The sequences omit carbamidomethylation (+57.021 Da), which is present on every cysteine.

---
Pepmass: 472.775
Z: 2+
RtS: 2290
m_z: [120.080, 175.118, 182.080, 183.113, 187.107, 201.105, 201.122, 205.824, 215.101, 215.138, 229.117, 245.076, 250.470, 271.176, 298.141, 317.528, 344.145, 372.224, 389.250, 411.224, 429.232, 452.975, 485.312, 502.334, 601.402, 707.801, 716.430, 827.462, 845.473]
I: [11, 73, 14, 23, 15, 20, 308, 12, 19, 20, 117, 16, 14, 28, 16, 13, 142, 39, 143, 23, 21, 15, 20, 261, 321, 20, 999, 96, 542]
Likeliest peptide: VEDVLTIR
How sure: confident, 99%
PTMs: none | Molecular formula: C41H73N11O14 | Share of listed intensity explained: 95% | Bonds covered: 6 of 7 | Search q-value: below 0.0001 | Observed mass: 943.535 Da | Residues whose order the peaks leave open: T6-I7
Marked peaks:
m/z 175.118: y1
m/z 389.250: y3
m/z 502.334: y4
m/z 601.402: y5
m/z 716.430: y6
m/z 845.473: y7
m/z 229.117: b2
m/z 344.145: b3
m/z 271.176: y2-NH3
m/z 372.224: y3-NH3
m/z 485.312: y4-NH3
m/z 827.462: y7-H2O
m/z 201.122: a2
m/z 187.107: internal DV-CO
m/z 215.101: internal DV
m/z 215.138: internal LT
m/z 245.076: internal ED
m/z 429.232: internal DVLT

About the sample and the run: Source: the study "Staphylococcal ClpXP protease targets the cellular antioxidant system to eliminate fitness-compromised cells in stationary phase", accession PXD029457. Origin (species): Staphylococcus aureus. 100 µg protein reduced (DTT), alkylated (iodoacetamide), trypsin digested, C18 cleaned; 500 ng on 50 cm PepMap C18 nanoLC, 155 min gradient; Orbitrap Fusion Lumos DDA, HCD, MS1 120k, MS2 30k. Protease used: trypsin. Source instrument: Orbitrap Fusion Lumos.